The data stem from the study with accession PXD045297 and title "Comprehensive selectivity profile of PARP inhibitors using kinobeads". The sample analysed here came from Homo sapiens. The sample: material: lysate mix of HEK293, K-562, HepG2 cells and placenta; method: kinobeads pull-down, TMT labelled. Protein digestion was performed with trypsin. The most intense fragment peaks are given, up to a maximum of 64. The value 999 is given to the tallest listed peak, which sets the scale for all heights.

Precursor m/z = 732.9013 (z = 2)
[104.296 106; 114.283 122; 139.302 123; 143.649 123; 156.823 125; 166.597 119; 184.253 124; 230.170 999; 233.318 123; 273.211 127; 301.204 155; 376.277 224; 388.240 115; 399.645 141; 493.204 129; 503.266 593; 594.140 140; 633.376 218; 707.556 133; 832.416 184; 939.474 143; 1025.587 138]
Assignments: [(230.170, "tag ion"), (273.211, "a1+"), (301.204, "b1+"), (376.277, "y1+"), (388.240, "b2+"), (503.266, "b3+"), (633.376, "y3+"), (832.416, "b6+")]
Proposed peptide: [TMT6plex]-ASDITDEQK[TMT6plex] (0.98)
PTMs: a TMT 6/10/11-plex tag on the N-terminus and a TMT 6/10/11-plex tag on K9
Formula: C56[13C]8H107N13[15N]2O23
Calculated mass: 1463.7873 Da
Bonds covered: 5 of 8
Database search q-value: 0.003
Source protein: Ribosyldihydronicotinamide dehydrogenase [quinone] (NQO2, P16083)
Protein positions: 82-90
Taxon: Homo sapiens
Cleavage: one end was not made by the enzyme
Order not shown by the fragments: I4-D6, E7-Q8